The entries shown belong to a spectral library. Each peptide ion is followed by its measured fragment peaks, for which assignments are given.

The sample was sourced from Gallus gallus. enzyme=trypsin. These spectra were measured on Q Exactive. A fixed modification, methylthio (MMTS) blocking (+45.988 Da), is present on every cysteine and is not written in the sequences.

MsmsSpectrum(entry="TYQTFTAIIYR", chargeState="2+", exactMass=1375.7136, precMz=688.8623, mz_values=[101.071, 102.049, 104.053, 110.072, 120.081, 127.087, 129.098, 130.075, 132.081, 136.076, 141.087, 147.113, 155.081, 159.092, 167.081, 170.062, 173.119, 175.119, 182.081, 183.136, 185.129, 187.106, 188.061, 191.118, 197.127, 199.172, 201.113, 205.097, 213.116, 215.139, 225.112, 230.103, 232.140, 237.121, 244.130, 249.153, 251.127, 260.197, 262.111, 265.119, 272.164, 277.153, 279.096, 292.128, 298.154, 338.180, 439.236, 451.265, 492.227, 547.799, 635.389, 668.305, 679.383, 736.437, 794.392, 883.506, 893.462, 918.413, 984.549, 1062.488, 1080.493, 1093.572, 1112.612, 1150.490], intensity_values=[49, 8, 12, 32, 64, 5, 52, 28, 5, 100, 7, 29, 6, 44, 5, 9, 10, 31, 6, 11, 17, 14, 6, 5, 8, 36, 14, 8, 12, 9, 6, 13, 5, 63, 12, 29, 15, 11, 16, 14, 9, 6, 5, 7, 13, 10, 6, 9, 8, 13, 11, 6, 9, 27, 8, 19, 6, 8, 46, 8, 9, 9, 22, 8], label=["imm(Q)", "", "", "", "imm(F)", "", "", "", "", "imm(Y)", "", "", "", "", "", "", "", "y1", "", "", "", "", "", "", "", "", "", "", "", "", "", "", "", "a2", "", "", "", "", "", "b2", "", "", "", "", "", "y2", "", "y3", "", "y9-H2O++", "y5", "", "", "y6", "", "y7", "", "", "y8", "", "", "", "y9", ""])
Match confidence: 99%

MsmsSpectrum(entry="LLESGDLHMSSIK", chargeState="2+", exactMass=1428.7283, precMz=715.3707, mz_values=[102.053, 110.072, 120.081, 129.098, 130.085, 136.076, 147.113, 159.093, 169.115, 171.097, 173.103, 175.118, 176.107, 181.089, 183.138, 187.111, 197.127, 199.173, 201.103, 204.133, 209.110, 211.134, 213.121, 215.138, 217.081, 221.106, 227.169, 243.131, 245.065, 249.092, 260.192, 265.117, 268.166, 286.168, 293.118, 308.169, 332.132, 356.218, 367.198, 397.208, 414.268, 434.264, 456.293, 469.227, 537.766, 565.304, 593.284, 598.266, 602.286, 624.301, 658.829, 702.364, 705.872, 717.437, 753.340, 812.370, 953.452, 987.484, 1074.528, 1082.506, 1128.555, 1136.547, 1185.481, 1203.570], intensity_values=[13, 36, 70, 48, 17, 38, 39, 8, 8, 6, 15, 33, 19, 7, 7, 10, 9, 100, 27, 9, 17, 7, 8, 14, 8, 36, 61, 17, 7, 27, 13, 14, 11, 9, 10, 6, 8, 7, 6, 7, 79, 11, 18, 7, 8, 15, 15, 13, 9, 7, 7, 15, 12, 63, 10, 18, 10, 14, 29, 10, 7, 9, 35, 42], label=["", "imm(H)", "", "", "y1-NH3", "", "y1", "", "", "", "", "", "", "", "", "", "", "", "", "", "", "", "", "", "", "", "", "", "", "", "", "", "", "", "", "", "", "b3", "", "", "", "y4", "", "int LHMS", "y10++", "y5", "y11-H2O++", "", "y11++", "", "y12++", "y6", "", "", "", "", "", "y9", "y10", "", "", "", "", "y11"])
Match confidence: 99%

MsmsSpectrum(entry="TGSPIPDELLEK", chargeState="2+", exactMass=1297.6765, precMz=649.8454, mz_values=[102.053, 104.053, 110.072, 120.081, 129.098, 130.079, 136.076, 141.079, 147.113, 157.131, 159.078, 167.082, 169.109, 171.108, 175.114, 183.146, 185.121, 201.101, 211.142, 213.108, 219.086, 228.114, 242.148, 245.076, 247.069, 258.136, 260.198, 262.146, 270.153, 276.155, 280.166, 298.183, 313.161, 325.168, 342.140, 347.191, 358.178, 373.208, 376.119, 389.240, 414.273, 422.229, 455.215, 490.145, 502.731, 515.322, 540.303, 547.310, 549.315, 558.336, 561.805, 568.298, 645.394, 697.340, 710.375, 758.469, 823.453, 829.515, 843.446, 907.397, 956.544, 1004.454, 1053.582, 1115.635], intensity_values=[5, 9, 7, 11, 16, 10, 8, 4, 18, 52, 30, 5, 4, 5, 7, 46, 50, 11, 17, 9, 10, 6, 8, 4, 10, 5, 5, 9, 5, 5, 9, 8, 6, 7, 12, 4, 6, 6, 8, 5, 12, 13, 14, 4, 25, 5, 4, 4, 4, 9, 4, 8, 17, 8, 6, 10, 6, 15, 100, 15, 8, 27, 17, 10], label=["", "", "", "", "", "", "", "", "y1", "", "b2", "", "", "", "", "", "", "", "", "", "", "", "", "", "", "", "", "", "", "y2", "", "", "", "", "", "", "", "", "", "y3", "", "y7++", "int IPDE", "", "", "", "", "", "", "", "y10-H2O++", "int PDELL", "", "int PDELLE", "", "", "", "", "y7", "", "y8", "", "y9", ""])
Match confidence: 99%

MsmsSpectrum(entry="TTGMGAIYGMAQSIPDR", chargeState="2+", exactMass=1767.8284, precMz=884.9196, mz_values=[101.071, 104.059, 110.072, 120.081, 130.085, 136.076, 147.110, 157.110, 159.091, 175.118, 185.107, 187.107, 189.073, 191.119, 201.124, 204.135, 207.113, 213.112, 216.091, 219.113, 230.103, 235.108, 242.123, 246.090, 260.127, 272.134, 289.133, 306.145, 315.169, 317.128, 327.184, 347.193, 364.152, 370.174, 375.202, 387.200, 391.163, 400.166, 418.177, 430.175, 443.228, 457.187, 474.202, 483.207, 501.213, 519.222, 587.317, 596.286, 604.309, 614.296, 632.308, 715.374, 751.341, 786.411, 917.451, 974.472, 1137.537, 1250.618, 1321.640, 1378.681, 1566.708], intensity_values=[4, 6, 8, 15, 6, 10, 6, 5, 3, 33, 12, 4, 5, 3, 3, 7, 3, 4, 2, 4, 4, 3, 25, 4, 13, 3, 5, 3, 6, 8, 3, 7, 2, 8, 4, 46, 2, 4, 3, 4, 5, 3, 3, 10, 18, 9, 11, 5, 4, 6, 4, 8, 4, 16, 13, 64, 100, 42, 18, 36, 8], label=["imm(Q)", "", "", "", "", "imm(Y)", "", "y1-H2O", "", "y1", "", "", "", "", "int SI", "", "", "", "", "", "", "", "", "int GMG", "b3", "y2-H2O", "", "", "", "int GMGA", "", "", "", "y3-NH3", "", "y3", "b4", "", "int MAQS", "b5-H2O", "", "", "", "", "b6-H2O", "b6", "y5", "", "a7", "b7-H2O", "b7", "y6", "", "y7", "y8", "y9", "y10", "y11", "", "y13", ""])
Match confidence: 99%

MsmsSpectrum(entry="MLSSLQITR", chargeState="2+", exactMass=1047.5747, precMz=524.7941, mz_values=[102.054, 104.053, 110.072, 116.071, 120.081, 129.094, 130.084, 136.076, 141.083, 143.091, 147.110, 159.103, 161.092, 169.124, 172.115, 173.100, 175.117, 183.116, 185.142, 187.117, 189.087, 197.129, 201.122, 211.123, 215.132, 217.137, 219.133, 221.095, 226.122, 229.116, 233.164, 242.151, 245.132, 247.144, 249.102, 261.145, 270.144, 276.153, 280.129, 284.153, 294.182, 298.139, 351.202, 359.171, 389.249, 408.224, 416.213, 472.257, 476.247, 517.311, 589.329, 603.350, 610.371, 630.394, 636.337, 697.402, 717.411, 750.416, 788.427, 804.457, 822.436, 863.497, 917.544, 935.482], intensity_values=[15, 31, 24, 18, 77, 50, 14, 23, 9, 23, 26, 26, 20, 11, 27, 14, 45, 29, 11, 25, 16, 9, 53, 11, 11, 78, 16, 5, 5, 10, 44, 13, 13, 6, 6, 45, 8, 20, 5, 15, 5, 8, 10, 6, 6, 15, 5, 6, 17, 11, 20, 10, 9, 8, 24, 9, 23, 21, 45, 100, 21, 14, 16, 17], label=["", "imm(M)", "", "", "", "", "", "", "", "", "", "", "", "", "", "", "y1", "", "", "", "", "", "", "", "", "a2", "", "", "", "", "", "", "b2", "", "", "", "", "", "", "", "", "", "", "", "y3", "", "int SSLQ", "", "", "y4", "", "", "", "y5", "", "", "", "", "", "y7", "", "", "y8", ""])
Match confidence: 99%